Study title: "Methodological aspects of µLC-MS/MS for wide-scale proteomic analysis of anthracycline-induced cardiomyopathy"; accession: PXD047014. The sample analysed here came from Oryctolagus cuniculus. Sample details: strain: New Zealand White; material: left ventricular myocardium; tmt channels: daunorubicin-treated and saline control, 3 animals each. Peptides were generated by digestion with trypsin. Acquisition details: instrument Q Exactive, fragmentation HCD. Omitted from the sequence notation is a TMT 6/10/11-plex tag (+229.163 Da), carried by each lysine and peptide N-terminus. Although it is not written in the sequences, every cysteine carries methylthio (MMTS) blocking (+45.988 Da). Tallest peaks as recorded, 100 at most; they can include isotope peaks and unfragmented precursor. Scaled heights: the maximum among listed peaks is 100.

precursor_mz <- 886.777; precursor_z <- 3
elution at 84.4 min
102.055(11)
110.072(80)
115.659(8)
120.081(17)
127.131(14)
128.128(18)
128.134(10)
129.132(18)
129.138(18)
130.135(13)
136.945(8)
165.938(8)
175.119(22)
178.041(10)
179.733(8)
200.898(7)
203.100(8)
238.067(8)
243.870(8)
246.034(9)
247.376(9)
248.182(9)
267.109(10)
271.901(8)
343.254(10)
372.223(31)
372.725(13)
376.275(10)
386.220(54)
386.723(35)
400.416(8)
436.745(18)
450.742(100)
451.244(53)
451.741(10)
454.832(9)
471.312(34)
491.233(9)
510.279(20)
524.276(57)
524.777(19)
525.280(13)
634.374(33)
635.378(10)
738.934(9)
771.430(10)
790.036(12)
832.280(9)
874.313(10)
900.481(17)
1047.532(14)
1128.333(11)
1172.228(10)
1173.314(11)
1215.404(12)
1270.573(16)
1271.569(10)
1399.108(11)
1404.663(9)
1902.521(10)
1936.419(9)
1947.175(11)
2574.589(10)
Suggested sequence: IQYHEFVIEGFENMPAAFMR
Posterior probability: 90%
Chemical formula: C120[13C]4H181N28[15N]O32S2
Theoretical neutral mass: 2657.2973 Da
Share of listed intensity explained: 65%
Backbone bonds with an ion: 8 of 19
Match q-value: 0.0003
Protein match: Prostaglandin reductase 1 (PTGR1, A0A5F9DSZ2)
Protein's organism: Oryctolagus cuniculus
Precursor neutral mass: 2657.309 Da
Order not fixed by the main ion series: V7-E9, G10-M19
Interpreted peaks:
y1	175.119
y11	1270.573
b1	343.254
b2	471.312
b3	634.374
b4	771.430
b4++	386.220
b5	900.481
b5++	450.742
b6++	524.276
int HE	267.109
immonium E	102.055
immonium H	110.072
immonium F	120.081
tag reporter	127.131
tag reporter	128.128
tag reporter	128.134
tag reporter	129.132
tag reporter	129.138
tag reporter	130.135
b4++ M+1	386.723
b5++ M+1	451.244
b5++ M+2	451.741
b6++ M+1	524.777
b6++ M+2	525.280
b3 M+1	635.378
y11 M+1	1271.569